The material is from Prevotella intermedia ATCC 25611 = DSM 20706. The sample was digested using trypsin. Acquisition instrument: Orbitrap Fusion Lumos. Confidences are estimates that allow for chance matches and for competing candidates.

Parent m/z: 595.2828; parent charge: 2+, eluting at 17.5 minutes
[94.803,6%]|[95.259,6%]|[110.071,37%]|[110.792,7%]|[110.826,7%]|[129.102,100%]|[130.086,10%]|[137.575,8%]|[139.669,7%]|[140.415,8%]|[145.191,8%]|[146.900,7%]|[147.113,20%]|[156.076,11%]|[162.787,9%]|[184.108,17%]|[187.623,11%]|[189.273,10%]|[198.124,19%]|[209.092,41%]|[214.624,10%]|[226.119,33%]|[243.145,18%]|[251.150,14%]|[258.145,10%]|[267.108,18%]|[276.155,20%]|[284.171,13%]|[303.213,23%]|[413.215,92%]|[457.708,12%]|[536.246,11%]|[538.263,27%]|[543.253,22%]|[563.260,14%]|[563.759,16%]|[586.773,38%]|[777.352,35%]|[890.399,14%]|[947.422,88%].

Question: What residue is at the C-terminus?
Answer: K (lysine).

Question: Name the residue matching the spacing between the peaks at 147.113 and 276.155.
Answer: They sit 129.042 apart, and that matches glutamate (E) (residue mass 129.043).

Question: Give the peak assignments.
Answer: y1 = 147.11, y2 = 276.16, y3 = 413.22, y7 = 890.40, y8 = 947.42, y9^2 = 538.26, b2 = 243.15, b5 = 543.25, b7 = 777.35, b8^2 = 457.71, y1-H2O = 129.10, y1-NH3 = 130.09, y2-H2O = 258.15, b2-NH3 = 226.12, prec-NH3^2 = 586.77, internal-HE = 267.11, Imm-H = 110.07

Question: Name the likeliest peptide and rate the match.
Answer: NKGNEAYHEK
Probability: 99%

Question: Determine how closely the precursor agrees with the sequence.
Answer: The theoretical value, m/z 595.2835, yields a relative error of -1.1 ppm.

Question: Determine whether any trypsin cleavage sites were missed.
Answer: Missed cleavage count: 1; located after K2.